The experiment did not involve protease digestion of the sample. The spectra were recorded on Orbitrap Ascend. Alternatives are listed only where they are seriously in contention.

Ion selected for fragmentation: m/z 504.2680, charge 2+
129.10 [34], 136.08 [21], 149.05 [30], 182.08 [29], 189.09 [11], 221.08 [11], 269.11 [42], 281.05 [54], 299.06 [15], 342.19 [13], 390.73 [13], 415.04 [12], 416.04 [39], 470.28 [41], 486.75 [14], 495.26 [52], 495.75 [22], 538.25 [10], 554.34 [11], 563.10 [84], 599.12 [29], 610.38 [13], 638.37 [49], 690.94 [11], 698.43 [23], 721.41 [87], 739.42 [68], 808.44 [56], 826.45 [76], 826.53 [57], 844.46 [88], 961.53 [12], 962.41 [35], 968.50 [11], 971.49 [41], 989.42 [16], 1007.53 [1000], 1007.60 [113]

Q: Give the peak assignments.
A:
136.08,Imm-Y
182.08,y1
269.11,y2
342.19,b3
470.28,b4
495.26,prec-H2O(2+)
495.75,prec-NH3(2+)
538.25,y5
610.38,a6
638.37,b6
721.41,b7-H2O
739.42,b7
808.44,b8-H2O
826.45,b8
1007.53,prec

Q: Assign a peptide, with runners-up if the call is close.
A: GQRKPATSY
Estimated probability: 99%

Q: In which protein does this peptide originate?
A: Large ribosomal subunit protein eL28 (RPL28, P46779), residues 69 to 77.

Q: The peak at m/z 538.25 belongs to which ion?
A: m/z 538.25 represents y5, namely the last 5 residues (PATSY), charge 1+.

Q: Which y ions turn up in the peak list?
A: y1, y2 and y5.